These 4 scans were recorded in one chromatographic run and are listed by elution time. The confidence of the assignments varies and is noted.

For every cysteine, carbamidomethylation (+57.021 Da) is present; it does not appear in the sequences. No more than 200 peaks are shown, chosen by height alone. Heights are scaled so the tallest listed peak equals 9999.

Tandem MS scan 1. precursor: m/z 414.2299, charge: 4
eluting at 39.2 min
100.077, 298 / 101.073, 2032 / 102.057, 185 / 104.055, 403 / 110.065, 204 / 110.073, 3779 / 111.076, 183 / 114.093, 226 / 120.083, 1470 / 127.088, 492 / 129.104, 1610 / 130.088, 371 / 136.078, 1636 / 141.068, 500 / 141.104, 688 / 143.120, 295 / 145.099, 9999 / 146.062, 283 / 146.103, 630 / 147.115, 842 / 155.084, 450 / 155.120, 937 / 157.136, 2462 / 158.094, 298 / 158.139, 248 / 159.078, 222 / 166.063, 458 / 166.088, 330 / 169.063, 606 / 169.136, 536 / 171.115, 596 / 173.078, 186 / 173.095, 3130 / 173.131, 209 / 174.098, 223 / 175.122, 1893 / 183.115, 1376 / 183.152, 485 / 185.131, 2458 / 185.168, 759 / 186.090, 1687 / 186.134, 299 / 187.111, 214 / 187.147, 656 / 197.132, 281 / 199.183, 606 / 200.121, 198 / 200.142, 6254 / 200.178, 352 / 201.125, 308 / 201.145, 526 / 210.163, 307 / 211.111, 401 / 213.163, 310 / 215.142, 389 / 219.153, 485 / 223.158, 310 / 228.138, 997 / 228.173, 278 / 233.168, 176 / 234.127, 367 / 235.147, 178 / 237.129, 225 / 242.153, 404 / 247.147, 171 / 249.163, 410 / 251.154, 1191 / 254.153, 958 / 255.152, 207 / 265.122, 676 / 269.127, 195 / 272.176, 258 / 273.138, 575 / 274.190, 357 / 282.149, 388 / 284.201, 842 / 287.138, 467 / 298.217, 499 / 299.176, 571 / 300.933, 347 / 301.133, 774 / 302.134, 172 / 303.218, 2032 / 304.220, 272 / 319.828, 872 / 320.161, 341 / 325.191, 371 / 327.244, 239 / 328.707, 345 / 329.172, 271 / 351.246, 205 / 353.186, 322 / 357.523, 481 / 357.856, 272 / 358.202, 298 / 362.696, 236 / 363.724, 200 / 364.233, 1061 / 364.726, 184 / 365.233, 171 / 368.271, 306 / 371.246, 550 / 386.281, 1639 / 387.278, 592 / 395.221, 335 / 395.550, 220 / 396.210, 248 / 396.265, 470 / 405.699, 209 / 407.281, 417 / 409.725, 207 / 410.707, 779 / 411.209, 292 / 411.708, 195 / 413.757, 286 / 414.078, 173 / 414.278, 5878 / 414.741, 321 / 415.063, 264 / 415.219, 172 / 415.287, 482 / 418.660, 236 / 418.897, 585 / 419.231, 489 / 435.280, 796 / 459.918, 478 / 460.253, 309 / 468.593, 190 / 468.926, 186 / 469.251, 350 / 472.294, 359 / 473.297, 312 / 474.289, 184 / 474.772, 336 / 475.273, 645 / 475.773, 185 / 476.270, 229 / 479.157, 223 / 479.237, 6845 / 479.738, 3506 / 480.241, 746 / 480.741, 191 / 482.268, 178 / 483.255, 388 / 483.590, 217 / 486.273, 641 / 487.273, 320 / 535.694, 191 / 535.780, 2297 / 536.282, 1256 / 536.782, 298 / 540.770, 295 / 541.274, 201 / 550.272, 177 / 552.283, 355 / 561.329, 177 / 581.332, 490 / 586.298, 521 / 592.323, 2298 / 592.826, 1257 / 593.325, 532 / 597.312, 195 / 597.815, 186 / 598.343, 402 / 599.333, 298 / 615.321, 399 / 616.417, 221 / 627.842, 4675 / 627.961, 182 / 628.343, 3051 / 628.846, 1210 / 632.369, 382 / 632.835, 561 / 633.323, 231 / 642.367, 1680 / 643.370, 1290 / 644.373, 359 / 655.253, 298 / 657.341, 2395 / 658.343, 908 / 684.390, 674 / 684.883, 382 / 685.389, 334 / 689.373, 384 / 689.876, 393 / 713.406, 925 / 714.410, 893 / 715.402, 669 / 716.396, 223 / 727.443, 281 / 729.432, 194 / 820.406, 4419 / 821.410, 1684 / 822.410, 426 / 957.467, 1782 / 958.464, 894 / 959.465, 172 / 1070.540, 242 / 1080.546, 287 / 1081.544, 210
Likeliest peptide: TANIALIHYAD[-18.0106]GEKR
Confidence in the match: 60%
Other candidates: TANIALIHYADGE[-18.0106]KR (25%)
The peaks do not settle the modification site.
Species: Brochothrix thermosphacta
Labelled peaks (first sequence): 102.057: E immonium | 110.073: H immonium | 111.076: H immonium iso1 | 136.078: Y immonium | 141.068: int AD[-18.0106]-CO | 145.099: a2 | 146.103: a2 iso1 | 155.084: b2-H2O | 157.136: int IA-CO | 158.094: y1-NH3 | 158.139: int IA-CO iso1 | 169.063: int AD[-18.0106] | 173.095: b2 | 174.098: b2 iso1 | 175.122: y1 | 185.131: int IA | 186.090: int AN | 186.134: int IA iso1 | 200.142: int NI-CO | 201.145: int NI-CO iso1 | 223.158: int IH-CO | 228.138: int NI | 251.154: int IH | 269.127: b3-H2O | 273.138: int HY-CO | 287.138: b3 | 298.217: int IAL | 299.176: int ANI | 301.133: int HY | 302.134: int HY iso1 | 303.218: y2 | 304.220: y2 iso1 | 319.828: y8+++ | 320.161: y8+++ iso1 | 329.172: y6++ | 357.523: y9+++ | 357.856: y9+++ iso1 | 395.221: y10+++ | 409.725: precursor-H2O++++ | 410.707: y7++ | 411.209: y7++ iso1 | 411.708: y7++ iso2 | 418.897: y11+++ | 419.231: y11+++ iso1 | 435.280: int ALIH | 479.237: y8++ | 479.738: y8++ iso1 | 480.241: y8++ iso2 | 480.741: y8++ iso3 | 535.780: y9++ | 536.282: y9++ iso1 | 536.782: y9++ iso2 | 586.298: y5 | 592.323: y10++ | 592.826: y10++ iso1 | 593.325: y10++ iso2 | 627.842: y11++ | 628.343: y11++ iso1 | 628.846: y11++ iso2 | 657.341: y6 | 658.343: y6 iso1 | 684.390: y12++ | 820.406: y7 | 821.410: y7 iso1 | 822.410: y7 iso2 | 957.467: y8 | 958.464: y8 iso1 | 959.465: y8 iso2

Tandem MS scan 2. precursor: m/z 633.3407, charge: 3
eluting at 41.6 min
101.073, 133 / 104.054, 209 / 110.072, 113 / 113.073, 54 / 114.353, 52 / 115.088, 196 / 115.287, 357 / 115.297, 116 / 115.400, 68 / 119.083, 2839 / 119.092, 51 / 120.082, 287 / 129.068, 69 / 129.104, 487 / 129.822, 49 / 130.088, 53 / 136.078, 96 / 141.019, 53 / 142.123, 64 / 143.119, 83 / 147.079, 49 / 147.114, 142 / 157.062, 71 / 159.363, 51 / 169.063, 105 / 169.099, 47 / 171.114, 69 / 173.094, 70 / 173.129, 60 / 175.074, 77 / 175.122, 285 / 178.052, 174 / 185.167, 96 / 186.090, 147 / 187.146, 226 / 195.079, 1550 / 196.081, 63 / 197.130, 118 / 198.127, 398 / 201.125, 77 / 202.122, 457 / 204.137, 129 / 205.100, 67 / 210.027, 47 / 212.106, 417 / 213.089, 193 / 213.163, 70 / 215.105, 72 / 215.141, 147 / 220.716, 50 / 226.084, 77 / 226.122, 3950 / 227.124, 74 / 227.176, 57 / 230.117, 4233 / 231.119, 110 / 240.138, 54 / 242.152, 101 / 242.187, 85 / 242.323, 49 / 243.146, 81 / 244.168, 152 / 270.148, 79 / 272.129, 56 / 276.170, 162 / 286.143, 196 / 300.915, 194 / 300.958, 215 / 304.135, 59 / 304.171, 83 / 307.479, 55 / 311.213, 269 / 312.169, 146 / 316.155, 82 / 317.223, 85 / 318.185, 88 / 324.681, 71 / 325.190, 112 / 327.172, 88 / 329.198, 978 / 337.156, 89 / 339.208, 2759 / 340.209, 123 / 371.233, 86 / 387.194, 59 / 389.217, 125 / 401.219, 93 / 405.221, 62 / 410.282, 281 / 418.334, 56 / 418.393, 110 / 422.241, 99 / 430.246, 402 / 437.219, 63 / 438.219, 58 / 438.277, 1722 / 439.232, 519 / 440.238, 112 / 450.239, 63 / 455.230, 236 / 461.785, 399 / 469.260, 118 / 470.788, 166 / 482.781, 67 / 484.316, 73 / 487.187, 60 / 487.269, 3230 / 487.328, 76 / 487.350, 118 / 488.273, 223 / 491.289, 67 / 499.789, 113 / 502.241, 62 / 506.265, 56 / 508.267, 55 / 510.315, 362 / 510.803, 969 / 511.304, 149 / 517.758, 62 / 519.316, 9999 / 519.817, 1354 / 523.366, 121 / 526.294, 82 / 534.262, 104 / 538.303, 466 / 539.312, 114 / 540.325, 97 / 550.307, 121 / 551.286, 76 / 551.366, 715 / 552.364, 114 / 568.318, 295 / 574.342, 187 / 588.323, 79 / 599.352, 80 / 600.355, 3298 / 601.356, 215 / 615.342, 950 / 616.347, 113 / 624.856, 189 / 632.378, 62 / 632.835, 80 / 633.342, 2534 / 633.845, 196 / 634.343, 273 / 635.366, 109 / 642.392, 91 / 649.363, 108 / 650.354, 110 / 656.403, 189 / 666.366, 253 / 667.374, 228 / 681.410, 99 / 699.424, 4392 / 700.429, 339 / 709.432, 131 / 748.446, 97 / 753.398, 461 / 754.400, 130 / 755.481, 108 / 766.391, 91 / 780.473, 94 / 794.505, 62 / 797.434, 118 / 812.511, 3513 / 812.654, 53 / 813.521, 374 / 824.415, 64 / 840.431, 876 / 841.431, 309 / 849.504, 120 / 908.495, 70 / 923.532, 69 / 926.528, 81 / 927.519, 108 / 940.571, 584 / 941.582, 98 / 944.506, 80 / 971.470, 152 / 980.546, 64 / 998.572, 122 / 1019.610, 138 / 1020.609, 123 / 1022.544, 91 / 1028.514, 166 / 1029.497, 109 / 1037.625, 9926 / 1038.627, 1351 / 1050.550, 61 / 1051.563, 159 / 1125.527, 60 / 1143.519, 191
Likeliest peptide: LKEITAVN[+0.9840]GMSSQVYTR
Confidence in the match: 90%
Share of listed intensity explained: 6%
Labelled peaks: 101.073: Q immonium | 104.054: M immonium | 136.078: Y immonium | 175.122: y1 | 242.187: b2 | 276.170: y2 | 324.681: y5-H2O++ | 371.233: b3 | 439.232: y3 | 440.238: y3 iso1 | 484.316: b4 | 538.303: y4 | 539.312: y4 iso1 | 656.403: b6 | 666.366: y5 | 753.398: y6 | 754.400: y6 iso1 | 755.481: b7 | 840.431: y7 | 841.431: y7 iso1 | 927.519: b9 | 971.470: y8 | 1125.527: y10-H2O | 1143.519: y10

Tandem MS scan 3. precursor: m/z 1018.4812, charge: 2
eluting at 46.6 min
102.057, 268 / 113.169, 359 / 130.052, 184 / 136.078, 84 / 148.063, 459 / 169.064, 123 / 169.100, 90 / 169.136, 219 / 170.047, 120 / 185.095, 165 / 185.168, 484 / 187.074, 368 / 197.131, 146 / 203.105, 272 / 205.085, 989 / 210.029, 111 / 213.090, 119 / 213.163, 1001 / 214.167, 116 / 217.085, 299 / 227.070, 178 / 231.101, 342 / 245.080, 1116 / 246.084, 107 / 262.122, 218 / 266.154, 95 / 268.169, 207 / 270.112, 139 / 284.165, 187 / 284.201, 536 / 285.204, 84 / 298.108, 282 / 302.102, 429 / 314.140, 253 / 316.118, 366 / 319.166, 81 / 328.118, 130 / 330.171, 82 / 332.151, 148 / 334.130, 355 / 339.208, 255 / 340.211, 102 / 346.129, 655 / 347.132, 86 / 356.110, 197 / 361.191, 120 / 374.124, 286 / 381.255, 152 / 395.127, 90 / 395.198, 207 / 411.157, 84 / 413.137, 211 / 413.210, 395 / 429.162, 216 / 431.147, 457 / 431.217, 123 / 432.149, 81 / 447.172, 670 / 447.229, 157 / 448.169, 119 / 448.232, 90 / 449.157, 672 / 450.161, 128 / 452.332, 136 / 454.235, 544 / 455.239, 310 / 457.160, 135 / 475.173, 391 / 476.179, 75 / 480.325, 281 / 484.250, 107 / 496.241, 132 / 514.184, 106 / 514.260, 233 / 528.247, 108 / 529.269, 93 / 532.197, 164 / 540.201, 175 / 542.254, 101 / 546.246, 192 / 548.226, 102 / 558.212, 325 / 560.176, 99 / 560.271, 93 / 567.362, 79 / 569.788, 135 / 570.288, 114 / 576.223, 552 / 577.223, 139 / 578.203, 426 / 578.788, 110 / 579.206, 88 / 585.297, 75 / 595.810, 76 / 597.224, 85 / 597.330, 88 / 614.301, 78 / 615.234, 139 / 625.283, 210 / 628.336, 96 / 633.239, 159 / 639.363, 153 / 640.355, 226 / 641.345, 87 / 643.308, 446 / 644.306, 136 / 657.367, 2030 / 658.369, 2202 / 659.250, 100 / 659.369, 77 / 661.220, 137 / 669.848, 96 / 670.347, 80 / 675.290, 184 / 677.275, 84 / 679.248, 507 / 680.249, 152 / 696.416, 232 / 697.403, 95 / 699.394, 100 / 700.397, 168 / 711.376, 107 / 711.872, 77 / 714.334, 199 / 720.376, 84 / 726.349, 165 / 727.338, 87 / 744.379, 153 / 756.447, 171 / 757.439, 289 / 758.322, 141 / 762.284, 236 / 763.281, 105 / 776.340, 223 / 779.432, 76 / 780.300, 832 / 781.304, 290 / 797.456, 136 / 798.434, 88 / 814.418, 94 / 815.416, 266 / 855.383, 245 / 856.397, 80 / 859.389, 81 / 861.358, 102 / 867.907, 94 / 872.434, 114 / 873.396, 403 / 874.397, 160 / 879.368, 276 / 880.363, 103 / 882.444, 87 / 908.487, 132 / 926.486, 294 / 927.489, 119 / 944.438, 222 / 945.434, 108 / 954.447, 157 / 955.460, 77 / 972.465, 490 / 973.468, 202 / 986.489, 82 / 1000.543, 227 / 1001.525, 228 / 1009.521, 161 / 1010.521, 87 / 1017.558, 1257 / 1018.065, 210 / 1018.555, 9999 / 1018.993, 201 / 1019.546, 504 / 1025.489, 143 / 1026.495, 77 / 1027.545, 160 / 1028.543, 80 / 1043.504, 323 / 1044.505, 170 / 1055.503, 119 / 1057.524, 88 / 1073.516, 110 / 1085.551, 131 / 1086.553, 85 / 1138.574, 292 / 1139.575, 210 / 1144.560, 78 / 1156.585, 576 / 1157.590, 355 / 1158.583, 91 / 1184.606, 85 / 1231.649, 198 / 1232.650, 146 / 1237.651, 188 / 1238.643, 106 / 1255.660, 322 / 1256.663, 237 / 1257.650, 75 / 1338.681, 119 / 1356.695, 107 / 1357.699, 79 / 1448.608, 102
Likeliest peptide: LVAPVSETETEVTTEDEGE with an M+1 precursor
Confidence in the match: 99%
Share of listed intensity explained: 30%; Species: Brochothrix thermosphacta
Labelled peaks: 102.057: E immonium | 130.052: y1-H2O | 148.063: y1 | 185.168: a2 | 187.074: y2-H2O | 205.085: y2 | 213.163: b2 | 214.167: b2 iso1 | 266.154: int PVS-H2O | 268.169: int VAP | 284.165: int PVS | 284.201: b3 | 285.204: b3 iso1 | 302.102: int DEG | 314.140: int TET-H2O | 316.118: y3-H2O | 328.118: int TED-H2O | 330.171: int TEV | 332.151: int TET | 334.130: y3 | 346.129: int TED | 347.132: int TED iso1 | 374.124: int EDE | 381.255: b4 | 413.210: int PVSE | 431.147: y4-H2O | 431.217: int TEVT | 432.149: y4-H2O iso1 | 449.157: y4 | 450.161: y4 iso1 | 452.332: a5 | 475.173: int TEDE | 476.179: int TEDE iso1 | 480.325: b5 | 514.260: int PVSET | 567.362: b6 | 578.203: y5 | 579.206: y5 iso1 | 679.248: y6 | 680.249: y6 iso1 | 762.284: y7-H2O | 763.281: y7-H2O iso1 | 780.300: y7 | 781.304: y7 iso1 | 797.456: b8 | 861.358: y8-H2O | 879.368: y8 | 908.487: b9-H2O | 1027.545: b10 | 1028.543: b10 iso1 | 1138.574: b11-H2O | 1139.575: b11-H2O iso1 | 1156.585: b11 | 1157.590: b11 iso1 | 1237.651: b12-H2O | 1255.660: b12 | 1256.663: b12 iso1

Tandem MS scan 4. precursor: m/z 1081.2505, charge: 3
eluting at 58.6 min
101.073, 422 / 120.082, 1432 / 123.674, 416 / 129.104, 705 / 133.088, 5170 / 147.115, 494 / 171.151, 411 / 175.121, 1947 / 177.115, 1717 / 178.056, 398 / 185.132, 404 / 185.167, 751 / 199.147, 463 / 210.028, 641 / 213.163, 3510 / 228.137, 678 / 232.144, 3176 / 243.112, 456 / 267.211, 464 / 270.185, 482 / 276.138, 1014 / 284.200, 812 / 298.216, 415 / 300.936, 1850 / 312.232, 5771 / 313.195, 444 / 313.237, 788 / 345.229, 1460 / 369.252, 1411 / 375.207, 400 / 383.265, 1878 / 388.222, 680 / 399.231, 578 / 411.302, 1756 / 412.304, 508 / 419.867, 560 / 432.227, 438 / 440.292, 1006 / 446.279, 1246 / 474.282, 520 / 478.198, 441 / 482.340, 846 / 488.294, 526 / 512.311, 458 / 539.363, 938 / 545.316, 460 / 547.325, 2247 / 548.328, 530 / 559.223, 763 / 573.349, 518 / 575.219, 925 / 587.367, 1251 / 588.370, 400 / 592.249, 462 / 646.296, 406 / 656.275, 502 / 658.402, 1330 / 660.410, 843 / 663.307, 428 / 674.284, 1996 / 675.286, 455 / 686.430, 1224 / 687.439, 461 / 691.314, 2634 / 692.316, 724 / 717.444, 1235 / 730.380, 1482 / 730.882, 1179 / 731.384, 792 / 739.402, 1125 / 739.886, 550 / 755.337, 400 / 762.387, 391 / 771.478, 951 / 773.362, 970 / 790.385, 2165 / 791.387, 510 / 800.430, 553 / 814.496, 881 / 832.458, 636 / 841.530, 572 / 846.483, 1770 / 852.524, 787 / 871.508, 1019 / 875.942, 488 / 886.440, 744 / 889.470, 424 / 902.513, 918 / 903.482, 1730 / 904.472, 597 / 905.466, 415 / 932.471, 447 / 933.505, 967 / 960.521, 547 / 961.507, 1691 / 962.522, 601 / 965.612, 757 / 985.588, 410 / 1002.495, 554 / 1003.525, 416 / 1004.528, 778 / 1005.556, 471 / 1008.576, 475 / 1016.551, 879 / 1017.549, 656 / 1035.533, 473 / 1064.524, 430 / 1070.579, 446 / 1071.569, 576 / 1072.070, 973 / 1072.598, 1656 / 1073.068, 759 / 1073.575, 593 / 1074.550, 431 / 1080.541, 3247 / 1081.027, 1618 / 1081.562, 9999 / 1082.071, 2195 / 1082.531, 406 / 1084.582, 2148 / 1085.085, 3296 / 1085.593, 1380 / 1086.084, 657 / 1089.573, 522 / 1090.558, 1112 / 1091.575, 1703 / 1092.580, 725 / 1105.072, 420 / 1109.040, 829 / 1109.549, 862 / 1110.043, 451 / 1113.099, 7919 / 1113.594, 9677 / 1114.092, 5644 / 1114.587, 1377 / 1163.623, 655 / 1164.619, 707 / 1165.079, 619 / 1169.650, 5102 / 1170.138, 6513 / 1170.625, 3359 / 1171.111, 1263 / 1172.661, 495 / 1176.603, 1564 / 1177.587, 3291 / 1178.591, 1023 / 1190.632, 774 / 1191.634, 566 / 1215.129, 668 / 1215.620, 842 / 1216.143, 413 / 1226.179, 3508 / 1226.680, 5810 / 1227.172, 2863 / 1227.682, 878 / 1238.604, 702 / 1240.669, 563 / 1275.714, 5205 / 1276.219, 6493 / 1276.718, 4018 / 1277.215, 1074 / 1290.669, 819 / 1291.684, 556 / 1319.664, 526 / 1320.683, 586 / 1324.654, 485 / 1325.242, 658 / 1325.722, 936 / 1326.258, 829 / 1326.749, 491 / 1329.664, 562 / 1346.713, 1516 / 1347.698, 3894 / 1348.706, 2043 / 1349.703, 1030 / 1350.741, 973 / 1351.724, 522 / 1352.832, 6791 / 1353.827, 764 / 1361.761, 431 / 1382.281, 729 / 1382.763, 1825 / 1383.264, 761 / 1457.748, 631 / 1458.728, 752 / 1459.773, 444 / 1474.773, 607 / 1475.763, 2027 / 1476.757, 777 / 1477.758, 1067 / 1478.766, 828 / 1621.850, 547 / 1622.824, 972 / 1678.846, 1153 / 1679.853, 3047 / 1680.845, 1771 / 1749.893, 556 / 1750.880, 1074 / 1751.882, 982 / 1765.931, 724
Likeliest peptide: NSFQN[+0.9840]VVILGPERPAAQVEVSATDATSLGLR with an M+1 precursor
Confidence in the match: 65%
Other candidates: N[+0.9840]SFQNVVILGPERPAAQVEVSATDATSLGLR with an M+1 precursor (15%); NSFQ[+0.9840]NVVILGPERPAAQVEVSATDATSLGLR with an M+1 precursor (5%)
Species: Brochothrix thermosphacta
Labelled peaks (first sequence): 101.073: Q immonium | 120.082: F immonium | 175.121: y1 | 284.200: int ILG | 312.232: int VVI | 313.237: int VVI iso1 | 345.229: y3 | 478.198: int SFQN[+0.9840] | 575.219: b5-NH3 | 592.249: b5 | 674.284: b6-NH3 | 675.286: b6-NH3 iso1 | 691.314: b6 | 692.316: b6 iso1 | 717.444: y7 | 762.387: a7 | 773.362: b7-NH3 | 790.385: b7 | 791.387: b7 iso1 | 800.430: y16-H2O++ | 832.458: y8 | 886.440: b8-NH3 | 903.482: b8 | 933.505: y9 | 961.507: b18++ | 962.522: y19-H2O++ | 1004.528: y10 | 1016.551: b9 | 1017.549: b9 iso1 | 1074.550: y11-NH3 | 1084.582: y21++ | 1085.085: y21++ iso1 | 1085.593: y21++ iso2 | 1091.575: y11 | 1092.580: y11 iso1 | 1113.099: y22++ | 1113.594: y22++ iso1 | 1114.092: y22++ iso2 | 1114.587: y22++ iso3 | 1169.650: y23++ | 1170.625: b11 | 1172.661: y12-H2O | 1190.632: y12 | 1191.634: y12 iso1 | 1226.179: y24++ | 1226.680: y24++ iso1 | 1227.172: y24++ iso2 | 1227.682: y24++ iso3 | 1275.714: y25++ | 1276.219: y25++ iso1 | 1276.718: y25++ iso2 | 1277.215: y25++ iso3 | 1325.242: y26++ | 1382.763: y27++ | 1383.264: y27++ iso1

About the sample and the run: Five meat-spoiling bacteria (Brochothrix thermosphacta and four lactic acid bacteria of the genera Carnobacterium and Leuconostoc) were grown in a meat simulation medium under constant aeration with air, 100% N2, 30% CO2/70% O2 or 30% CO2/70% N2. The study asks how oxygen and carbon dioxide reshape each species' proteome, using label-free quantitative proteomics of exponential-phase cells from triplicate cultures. Sample details: material: bacterial cells; medium: meat simulation medium; time: exponential growth phase. The peptides result from digestion with trypsin. How were the spectra acquired? On Q Exactive HF-X, using HCD.